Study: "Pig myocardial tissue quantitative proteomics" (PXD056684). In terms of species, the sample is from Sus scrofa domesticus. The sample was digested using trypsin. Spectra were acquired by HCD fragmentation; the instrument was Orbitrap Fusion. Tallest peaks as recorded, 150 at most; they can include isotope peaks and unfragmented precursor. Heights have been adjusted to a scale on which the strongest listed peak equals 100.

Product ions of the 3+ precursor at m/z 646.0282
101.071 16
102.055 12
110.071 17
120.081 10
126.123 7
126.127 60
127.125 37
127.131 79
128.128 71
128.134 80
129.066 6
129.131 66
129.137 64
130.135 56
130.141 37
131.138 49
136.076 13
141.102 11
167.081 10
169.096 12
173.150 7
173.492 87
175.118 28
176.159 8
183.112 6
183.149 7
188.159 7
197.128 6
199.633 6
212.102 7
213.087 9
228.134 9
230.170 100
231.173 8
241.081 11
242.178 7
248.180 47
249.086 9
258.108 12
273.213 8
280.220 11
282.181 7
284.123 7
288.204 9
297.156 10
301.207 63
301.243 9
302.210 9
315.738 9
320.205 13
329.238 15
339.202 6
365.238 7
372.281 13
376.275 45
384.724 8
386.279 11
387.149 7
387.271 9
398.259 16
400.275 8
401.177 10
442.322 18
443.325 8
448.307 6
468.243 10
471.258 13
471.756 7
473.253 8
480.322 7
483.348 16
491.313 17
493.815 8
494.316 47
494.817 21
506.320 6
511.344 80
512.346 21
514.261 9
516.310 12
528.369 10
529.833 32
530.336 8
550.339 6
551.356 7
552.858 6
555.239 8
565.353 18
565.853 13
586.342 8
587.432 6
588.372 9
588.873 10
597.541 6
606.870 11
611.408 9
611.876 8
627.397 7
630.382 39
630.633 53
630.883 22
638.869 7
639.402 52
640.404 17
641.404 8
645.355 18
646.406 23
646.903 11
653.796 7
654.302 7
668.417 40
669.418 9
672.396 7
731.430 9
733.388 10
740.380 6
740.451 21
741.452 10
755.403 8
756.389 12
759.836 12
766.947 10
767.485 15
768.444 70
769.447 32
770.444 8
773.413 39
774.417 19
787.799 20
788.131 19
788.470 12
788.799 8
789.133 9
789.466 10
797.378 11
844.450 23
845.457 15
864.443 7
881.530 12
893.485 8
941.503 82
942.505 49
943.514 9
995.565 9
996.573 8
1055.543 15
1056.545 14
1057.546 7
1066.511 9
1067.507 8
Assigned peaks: y1 +R at 175.118, y2 +L at 288.204, y3 +V at 387.271, y4 +E at 516.310, y6 +QE at 773.413, y7 +A at 844.450, y8 +P at 941.503, y8++ at 471.258, y9 +N at 1055.543, b1 +(+229.16)-A at 301.207, b2 +P at 398.259, b3 +L at 511.344, b4 +Q at 639.402, b5 +E at 768.444, b6 +L at 881.530, b7 +N at 995.565, y6-H2O at 755.403, y6-NH3 at 756.389, a1 at 273.213, a3 at 483.348, a4 at 611.408, a5 at 740.451, internal-PAQ at 297.156, internal-PLQ at 339.202, internal-QEE at 387.149, internal-PLQE at 468.243, internal-PAQEE at 555.239, imm. Q at 101.071, imm. E at 102.055, whole tag at 230.170, reporter ion at 126.123, reporter ion at 126.127, reporter ion at 127.125, reporter ion at 127.131, reporter ion at 128.128, reporter ion at 128.134, reporter ion at 129.131, reporter ion at 129.137, reporter ion at 130.135, reporter ion at 130.141, reporter ion at 131.138, whole tag isotope at 231.173, b1 isotope at 302.210, y8++ isotope at 471.756, b3 isotope at 512.346, b4 isotope at 640.404, b4 2nd isotope at 641.404, a5 isotope at 741.452, b5 isotope at 769.447, b5 2nd isotope at 770.444, y6 isotope at 774.417, y7 isotope at 845.457, y8 isotope at 942.505, y8 2nd isotope at 943.514, b7 isotope at 996.573, y9 isotope at 1056.545, y9 2nd isotope at 1057.546
ID: (+229.16)-APLQELNPAQEEVLR - very strong, 99%
Mods: a TMT 6/10/11-plex tag on the N-terminus | Calculated monoisotopic mass: 1935.0628 Da | Matched intensity: 57% | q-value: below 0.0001 | Measured neutral mass: 1935.063 Da | Stretches of unproven order: Q10-E11